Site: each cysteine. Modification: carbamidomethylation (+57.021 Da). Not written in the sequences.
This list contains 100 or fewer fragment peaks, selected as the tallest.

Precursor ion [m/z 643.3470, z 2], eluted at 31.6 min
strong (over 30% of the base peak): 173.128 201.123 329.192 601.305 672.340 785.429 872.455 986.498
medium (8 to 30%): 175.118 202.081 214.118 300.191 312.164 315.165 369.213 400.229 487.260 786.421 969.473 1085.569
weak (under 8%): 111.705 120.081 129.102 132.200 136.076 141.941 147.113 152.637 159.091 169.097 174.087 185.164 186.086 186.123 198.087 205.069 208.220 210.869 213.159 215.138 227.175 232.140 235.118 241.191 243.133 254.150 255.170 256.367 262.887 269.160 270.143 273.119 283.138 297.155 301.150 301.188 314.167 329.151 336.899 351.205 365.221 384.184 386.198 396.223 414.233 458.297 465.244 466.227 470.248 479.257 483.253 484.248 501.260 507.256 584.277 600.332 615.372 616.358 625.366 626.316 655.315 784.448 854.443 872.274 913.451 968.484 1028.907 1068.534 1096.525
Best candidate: SLVNSIANSAPGR [confident, 99%]
Modifications: none | Elemental formula: C53H92N18O19 | Monoisotopic mass: 1284.6786 Da | Share of listed intensity explained: 79% | Backbone bonds with an ion: 11 of 12 | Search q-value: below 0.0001 | Neutral mass: 1284.679 Da
Peaks accounted for: 169.097 is internal AP | 173.128 is a2 | 174.087 is internal NS-CO | 175.118 is y1 | 185.164 is internal LV-CO | 186.086 is internal AN | 186.123 is internal VN-CO | 201.123 is b2 | 202.081 is internal NS | 213.159 is internal LV | 214.118 is internal VN | 232.140 is y2 | 273.119 is internal ANS | 283.138 is internal VNS-H2O | 297.155 is internal NSI-H2O | 300.191 is b3 | 301.150 is internal VNS | 312.164 is y3-NH3 | 315.165 is internal NSI | 329.192 is y3 | 396.223 is b4-H2O | 400.229 is y4 | 414.233 is b4 | 483.253 is b5-H2O | 487.260 is y5 | 501.260 is b5 | 584.277 is y6-NH3 | 601.305 is y6 | 655.315 is y7-NH3 | 672.340 is y7 | 785.429 is y8 | 854.443 is y9-H2O | 872.455 is y9 | 968.484 is y10-H2O | 969.473 is y10-NH3 | 986.498 is y10 | 1068.534 is y11-NH3 | 1085.569 is y11

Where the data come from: Enzyme used for proteolysis: trypsin. Mass spectrometer Q Exactive, fragmentation HCD.